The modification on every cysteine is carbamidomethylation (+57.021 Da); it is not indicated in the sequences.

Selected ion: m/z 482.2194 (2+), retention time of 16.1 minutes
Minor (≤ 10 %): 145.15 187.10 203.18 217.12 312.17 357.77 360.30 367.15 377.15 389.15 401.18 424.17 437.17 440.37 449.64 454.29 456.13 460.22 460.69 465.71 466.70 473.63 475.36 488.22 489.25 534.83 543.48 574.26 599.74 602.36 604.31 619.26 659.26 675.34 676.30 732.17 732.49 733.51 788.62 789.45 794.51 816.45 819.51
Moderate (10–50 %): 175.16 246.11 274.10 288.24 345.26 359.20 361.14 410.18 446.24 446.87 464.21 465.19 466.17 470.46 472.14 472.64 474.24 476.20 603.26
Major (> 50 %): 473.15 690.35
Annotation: 175.16 -> y1, 288.24 -> y2, 345.26 -> y3, 603.26 -> y5, 690.35 -> y6, 819.51 -> y7, 410.18 -> y7(2+), 145.15 -> b2, 274.10 -> b3, 361.14 -> b4, 619.26 -> b6, 676.30 -> b7, 789.45 -> b8, 472.14 -> b5-18, 246.11 -> a3, 473.15 -> p-18(2+), 604.31 -> y5 M+1
Top hit: SGESEEGLR
Confidence: very strong
PTMs: none | Chemical formula: C37H62N12O18 | Theoretical neutral mass: 962.4305 Da | Mass error: -6.5 ppm | Backbone bonds with an ion: 6 of 8 | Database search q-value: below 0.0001 | Observed mass: 962.424 Da | Order taken from the database: S1-G2

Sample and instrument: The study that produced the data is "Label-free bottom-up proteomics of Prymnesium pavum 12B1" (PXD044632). Source organism: Prymnesium parvum. Protease used: trypsin. The mass spectrometer used was Orbitrap Fusion, with CID as the fragmentation method. Fragment m/z values are accurate only to about 0.5.